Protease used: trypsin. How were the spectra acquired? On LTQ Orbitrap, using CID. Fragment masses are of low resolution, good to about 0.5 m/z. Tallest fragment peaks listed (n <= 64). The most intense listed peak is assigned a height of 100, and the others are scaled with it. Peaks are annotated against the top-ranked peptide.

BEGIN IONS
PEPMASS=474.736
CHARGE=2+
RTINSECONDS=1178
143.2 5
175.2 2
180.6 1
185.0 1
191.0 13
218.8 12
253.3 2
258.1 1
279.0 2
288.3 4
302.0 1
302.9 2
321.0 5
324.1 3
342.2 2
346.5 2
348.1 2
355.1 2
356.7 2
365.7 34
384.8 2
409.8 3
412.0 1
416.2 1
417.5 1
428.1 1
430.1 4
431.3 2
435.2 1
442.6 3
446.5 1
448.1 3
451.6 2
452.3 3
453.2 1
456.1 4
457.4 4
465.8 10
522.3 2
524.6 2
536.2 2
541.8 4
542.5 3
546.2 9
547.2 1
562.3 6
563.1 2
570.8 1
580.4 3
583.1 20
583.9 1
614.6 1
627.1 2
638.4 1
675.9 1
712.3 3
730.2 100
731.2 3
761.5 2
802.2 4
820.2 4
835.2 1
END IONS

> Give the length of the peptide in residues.
Residue count: 8.

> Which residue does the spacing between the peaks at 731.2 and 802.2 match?
The residue matching the gap of 71.0 is alanine (A), residue mass 71.0.

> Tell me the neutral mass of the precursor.
By the relation M = (m/z − 1.00728) × 2, M is 947.457 Da.

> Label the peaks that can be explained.
583.1 y5+, 730.2 y6+, 365.7 y6++, 218.8 b2+, 731.2 b6+, 802.2 b7+, 712.3 y6-H2O+, 191.0 a2+, 465.8 precursor-H2O++

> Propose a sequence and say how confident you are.
SMFLDHAK
Confidence: 99%

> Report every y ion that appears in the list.
y5 and y6.

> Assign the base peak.
That peak, m/z 730.2, is y6+: the last 6 residues (FLDHAK), charge 1+.

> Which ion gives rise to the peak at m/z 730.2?
The peak at m/z 730.2 is the ion y6+, which here means the last 6 residues (FLDHAK), charge 1+.

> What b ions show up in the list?
b2, b6 and b7.